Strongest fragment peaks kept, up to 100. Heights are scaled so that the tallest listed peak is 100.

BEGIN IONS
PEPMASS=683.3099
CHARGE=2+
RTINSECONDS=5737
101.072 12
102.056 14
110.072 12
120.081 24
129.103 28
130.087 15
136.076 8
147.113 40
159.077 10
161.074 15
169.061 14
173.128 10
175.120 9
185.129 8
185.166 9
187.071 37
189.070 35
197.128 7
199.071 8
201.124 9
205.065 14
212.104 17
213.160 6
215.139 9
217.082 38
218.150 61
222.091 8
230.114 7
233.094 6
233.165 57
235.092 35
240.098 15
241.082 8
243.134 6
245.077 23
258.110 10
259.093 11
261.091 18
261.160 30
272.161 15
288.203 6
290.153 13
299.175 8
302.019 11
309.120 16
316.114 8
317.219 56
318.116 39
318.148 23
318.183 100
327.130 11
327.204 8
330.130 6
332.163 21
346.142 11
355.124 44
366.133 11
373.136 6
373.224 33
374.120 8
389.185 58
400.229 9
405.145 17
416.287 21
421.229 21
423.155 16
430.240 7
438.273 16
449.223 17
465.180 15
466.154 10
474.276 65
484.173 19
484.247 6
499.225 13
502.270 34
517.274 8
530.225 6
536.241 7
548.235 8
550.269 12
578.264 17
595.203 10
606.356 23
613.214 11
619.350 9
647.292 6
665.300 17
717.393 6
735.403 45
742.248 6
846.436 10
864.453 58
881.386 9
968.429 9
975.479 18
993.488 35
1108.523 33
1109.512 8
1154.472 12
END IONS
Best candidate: EGADEEEW[+3.9949]VVAK (0.90)
Modified residues: oxidation to kynurenine on W8
Precursor error: -3.2 ppm
Backbone bonds with an ion: 10 of 11
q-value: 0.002
Taxon: Homo sapiens
Fragment ions: y1 at 147.113; y2 at 218.150; y3 at 317.219; y4 at 416.287; y5 at 606.356; y6 at 735.403; y7 at 864.453; y8 at 993.488; y9 at 1108.523; b2 at 187.071; b3 at 258.110; b4 at 373.136; y1-H2O at 129.103; y1-NH3 at 130.087; y2-NH3 at 201.124; y6-H2O at 717.393; y7-H2O at 846.436; y8-H2O at 975.479; b2-H2O at 169.061; b3-H2O at 240.098; b4-H2O at 355.124; b5-H2O at 484.173; b6-H2O at 613.214; b7-H2O at 742.248; a1 at 102.056; a2 at 159.077; a3 at 230.114; internal-ADE at 316.114; internal-DEE at 374.120; internal-EEW[+3.9949]V at 548.235

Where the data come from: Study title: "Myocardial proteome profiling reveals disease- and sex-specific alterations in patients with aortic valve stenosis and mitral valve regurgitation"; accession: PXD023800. Species: Homo sapiens. Digestion: trypsin. MS2 fragmentation method: HCD.